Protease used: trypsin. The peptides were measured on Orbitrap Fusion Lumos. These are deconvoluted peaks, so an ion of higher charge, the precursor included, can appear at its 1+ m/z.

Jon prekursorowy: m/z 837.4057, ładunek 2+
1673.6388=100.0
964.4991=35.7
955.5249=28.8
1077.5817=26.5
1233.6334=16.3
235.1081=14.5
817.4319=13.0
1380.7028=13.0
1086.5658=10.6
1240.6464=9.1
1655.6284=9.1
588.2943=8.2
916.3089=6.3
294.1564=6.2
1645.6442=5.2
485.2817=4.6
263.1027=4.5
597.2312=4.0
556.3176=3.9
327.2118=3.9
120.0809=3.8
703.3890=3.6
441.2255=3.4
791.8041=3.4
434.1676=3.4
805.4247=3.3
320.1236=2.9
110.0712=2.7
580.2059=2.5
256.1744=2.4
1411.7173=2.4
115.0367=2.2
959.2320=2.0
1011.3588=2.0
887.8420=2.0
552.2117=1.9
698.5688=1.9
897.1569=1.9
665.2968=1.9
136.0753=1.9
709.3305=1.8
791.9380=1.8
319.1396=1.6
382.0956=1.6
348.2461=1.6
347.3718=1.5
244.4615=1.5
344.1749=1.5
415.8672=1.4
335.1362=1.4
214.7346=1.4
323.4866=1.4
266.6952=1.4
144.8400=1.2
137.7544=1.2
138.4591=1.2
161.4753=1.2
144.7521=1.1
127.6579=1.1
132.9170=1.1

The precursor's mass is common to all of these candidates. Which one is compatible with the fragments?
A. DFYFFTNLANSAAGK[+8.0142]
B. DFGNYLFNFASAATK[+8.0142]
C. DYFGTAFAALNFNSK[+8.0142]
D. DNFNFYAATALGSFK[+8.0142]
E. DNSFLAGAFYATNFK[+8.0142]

Answer: B
In terms of matched b and y ions, the counts are 2 for A, 14 for B, 0 for C, 0 for D and 0 for E.

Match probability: 0.99
Matched peaks:
964.4991 → y9
1077.5817 → y10
235.1081 → a2
817.4319 → y8
1240.6464 → y11
485.2817 → y5
263.1027 → b2
597.2312 → b5
556.3176 → y6
327.2118 → y3
120.0809 → Imm-F
703.3890 → y7
434.1676 → b4
320.1236 → b3
580.2059 → b5-17
256.1744 → y2
1411.7173 → y13
136.0753 → Imm-Y
319.1396 → int. FGN
335.1362 → int. GNY